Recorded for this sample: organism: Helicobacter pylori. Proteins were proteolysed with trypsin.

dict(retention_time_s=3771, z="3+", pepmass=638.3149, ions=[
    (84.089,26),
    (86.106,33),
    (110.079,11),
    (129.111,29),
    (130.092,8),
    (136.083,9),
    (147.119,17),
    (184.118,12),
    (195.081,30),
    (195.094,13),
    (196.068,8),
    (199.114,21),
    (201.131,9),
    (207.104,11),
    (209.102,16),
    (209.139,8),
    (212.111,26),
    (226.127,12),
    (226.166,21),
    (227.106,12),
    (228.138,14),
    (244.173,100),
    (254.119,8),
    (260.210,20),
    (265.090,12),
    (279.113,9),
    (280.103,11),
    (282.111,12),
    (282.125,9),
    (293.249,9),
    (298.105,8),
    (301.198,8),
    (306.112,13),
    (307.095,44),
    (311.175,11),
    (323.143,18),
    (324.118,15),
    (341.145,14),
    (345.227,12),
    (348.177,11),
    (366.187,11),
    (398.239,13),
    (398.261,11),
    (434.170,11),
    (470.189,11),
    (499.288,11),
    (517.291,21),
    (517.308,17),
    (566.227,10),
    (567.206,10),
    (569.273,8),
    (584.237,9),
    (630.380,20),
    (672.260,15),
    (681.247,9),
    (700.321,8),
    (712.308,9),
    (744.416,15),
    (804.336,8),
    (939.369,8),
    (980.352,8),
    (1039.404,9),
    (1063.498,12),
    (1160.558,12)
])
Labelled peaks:
y5	517.291
y6	630.380
y7	744.416
b3	341.145
b5	584.237
y4-H2O	398.239
y5-H2O	499.288
b3-NH3	324.118
b5-H2O	566.227
b5-NH3	567.206
b6-NH3	681.247
b9-NH3	1039.404
Leading candidate: NPEQDNKDDLNITATPK
How sure: 85%
Runners-up: n/a
PTMs: none | Formula: C79H129N23O32 | Calculated monoisotopic mass: 1911.9174 Da | Bonds covered: 5 of 16 | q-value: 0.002 | Source protein: Translation initiation factor IF-2 (infB, A0AAE7P8D2) | Position in protein: 69-85 | Species: Helicobacter pylori | Observed mass: 1911.923 Da